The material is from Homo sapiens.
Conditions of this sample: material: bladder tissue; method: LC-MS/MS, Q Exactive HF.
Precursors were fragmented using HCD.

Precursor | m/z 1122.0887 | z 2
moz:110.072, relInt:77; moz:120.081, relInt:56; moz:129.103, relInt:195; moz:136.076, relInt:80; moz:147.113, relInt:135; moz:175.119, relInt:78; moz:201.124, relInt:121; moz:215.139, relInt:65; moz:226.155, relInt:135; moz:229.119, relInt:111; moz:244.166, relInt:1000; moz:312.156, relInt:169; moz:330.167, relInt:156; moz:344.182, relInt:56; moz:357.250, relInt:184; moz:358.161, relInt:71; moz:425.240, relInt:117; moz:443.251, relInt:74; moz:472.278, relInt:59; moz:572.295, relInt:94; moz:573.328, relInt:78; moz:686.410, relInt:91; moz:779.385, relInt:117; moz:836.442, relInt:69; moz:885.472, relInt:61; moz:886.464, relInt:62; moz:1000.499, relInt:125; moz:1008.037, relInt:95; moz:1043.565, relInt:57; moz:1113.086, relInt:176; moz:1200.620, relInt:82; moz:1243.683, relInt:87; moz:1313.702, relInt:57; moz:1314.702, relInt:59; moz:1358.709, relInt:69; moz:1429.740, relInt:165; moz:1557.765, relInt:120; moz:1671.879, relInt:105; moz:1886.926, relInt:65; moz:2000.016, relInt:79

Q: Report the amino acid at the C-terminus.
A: That is lysine (K).

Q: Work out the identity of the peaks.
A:
* 147.113 = y1+ +K
* 244.166 = y2+ +P
* 357.250 = y3+ +I
* 472.278 = y4+ +D
* 573.328 = y5+ +T
* 686.410 = y6+ +I
* 1043.565 = y9+ +LED
* 1243.683 = y11+ +SL
* 1358.709 = y12+ +D
* 1429.740 = y13+ +A
* 1671.879 = y16+ +GGK
* 836.442 = y16++
* 1008.037 = y19++ +TLE
* 229.119 = b2+ +EV
* 330.167 = b3+ +T
* 443.251 = b4+ +L
* 572.295 = b5+ +E
* 885.472 = b9+
* 1000.499 = b10+ +D
* 1200.620 = b12+ +SL
* 1313.702 = b13+ +L
* 1557.765 = b15+ +ED
* 779.385 = b15++
* 886.464 = b17++ +IT
* 1886.926 = b18+ +D
* 2000.016 = b19+ +I
* 129.103 = y1-H2O+
* 226.155 = y2-H2O+
* 312.156 = b3-H2O+
* 425.240 = b4-H2O+
* 201.124 = a2+
* 1113.086 = precursor-H2O++
* 215.139 = internal TL
* 344.182 = internal TLE
* 358.161 = internal LED
* 1314.702 = b13+ isotope

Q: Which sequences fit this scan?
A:
- EVTLEGGKADSLLEDITDIPK (99%)